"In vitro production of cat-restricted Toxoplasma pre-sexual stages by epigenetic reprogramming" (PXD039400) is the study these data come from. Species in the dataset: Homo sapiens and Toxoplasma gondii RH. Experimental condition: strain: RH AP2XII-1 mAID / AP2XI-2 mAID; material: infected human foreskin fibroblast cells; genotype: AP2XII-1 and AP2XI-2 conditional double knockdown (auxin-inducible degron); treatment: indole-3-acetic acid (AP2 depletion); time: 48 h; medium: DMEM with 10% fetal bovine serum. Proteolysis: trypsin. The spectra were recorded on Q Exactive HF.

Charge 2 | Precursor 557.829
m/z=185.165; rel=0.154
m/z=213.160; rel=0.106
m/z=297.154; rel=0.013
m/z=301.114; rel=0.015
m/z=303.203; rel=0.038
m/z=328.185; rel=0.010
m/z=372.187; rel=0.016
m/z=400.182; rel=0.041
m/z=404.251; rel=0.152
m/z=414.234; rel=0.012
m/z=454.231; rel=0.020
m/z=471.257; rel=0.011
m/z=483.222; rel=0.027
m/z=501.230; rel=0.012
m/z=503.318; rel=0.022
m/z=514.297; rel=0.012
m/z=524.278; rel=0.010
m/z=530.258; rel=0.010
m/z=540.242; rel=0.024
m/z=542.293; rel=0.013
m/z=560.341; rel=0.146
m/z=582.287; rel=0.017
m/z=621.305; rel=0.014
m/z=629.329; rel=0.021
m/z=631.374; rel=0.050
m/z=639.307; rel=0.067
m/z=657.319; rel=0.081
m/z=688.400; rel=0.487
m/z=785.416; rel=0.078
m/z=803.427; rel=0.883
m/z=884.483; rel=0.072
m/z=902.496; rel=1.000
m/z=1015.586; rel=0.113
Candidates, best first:
1) VLVDGAGVTGVK, probability 99%
Molecular formula: C49H87N13O16
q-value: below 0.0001
Measured neutral mass: 1113.643 Da
Peak annotations: {"y10": 902.50, "y9": 803.43, "y8": 688.40, "a2": 185.17, "y4": 404.25, "y6": 560.34, "y11": 1015.59, "b2": 213.16, "y9-H2O": 785.42, "y10-H2O": 884.48, "y7": 631.37, "y3": 303.20, "y5": 503.32, "internal DGAG": 301.11, "internal LVD": 328.19}